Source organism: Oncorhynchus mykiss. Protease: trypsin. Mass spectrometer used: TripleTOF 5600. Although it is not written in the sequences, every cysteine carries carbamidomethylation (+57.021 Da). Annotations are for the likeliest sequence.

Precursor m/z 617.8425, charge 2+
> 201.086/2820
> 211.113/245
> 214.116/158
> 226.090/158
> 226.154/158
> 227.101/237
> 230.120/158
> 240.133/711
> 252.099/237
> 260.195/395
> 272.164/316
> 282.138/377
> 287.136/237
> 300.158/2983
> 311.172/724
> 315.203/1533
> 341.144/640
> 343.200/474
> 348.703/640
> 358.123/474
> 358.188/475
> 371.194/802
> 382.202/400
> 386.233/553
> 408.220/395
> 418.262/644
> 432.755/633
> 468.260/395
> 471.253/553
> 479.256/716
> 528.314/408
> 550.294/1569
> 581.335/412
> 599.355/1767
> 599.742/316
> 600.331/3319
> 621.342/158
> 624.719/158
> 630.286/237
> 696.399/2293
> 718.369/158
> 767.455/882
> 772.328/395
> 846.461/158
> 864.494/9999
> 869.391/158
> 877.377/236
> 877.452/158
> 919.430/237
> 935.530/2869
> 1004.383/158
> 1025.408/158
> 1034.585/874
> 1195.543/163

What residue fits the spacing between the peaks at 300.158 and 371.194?
The observed gap, 71.036, agrees with the residue mass of alanine (A), 71.037.

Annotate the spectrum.
y3 +PAK at 315.203, y4 +A at 386.233, y6 +AA at 528.314, y7 +A at 599.355, y8 +P at 696.399, y8²⁺ at 348.703, y9 +A at 767.455, y10 +P at 864.494, y10²⁺ at 432.755, y11 +A at 935.530, y11²⁺ at 468.260, y12 +V at 1034.585, b2 +AE at 201.086, b3 +V at 300.158, b4 +A at 371.194, a3 at 272.164, a4 at 343.200, internal APA at 240.133, internal APAA at 311.172

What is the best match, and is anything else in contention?
AEVAPAPAAAAPAK [very high, 99%]

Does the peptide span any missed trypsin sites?
Zero.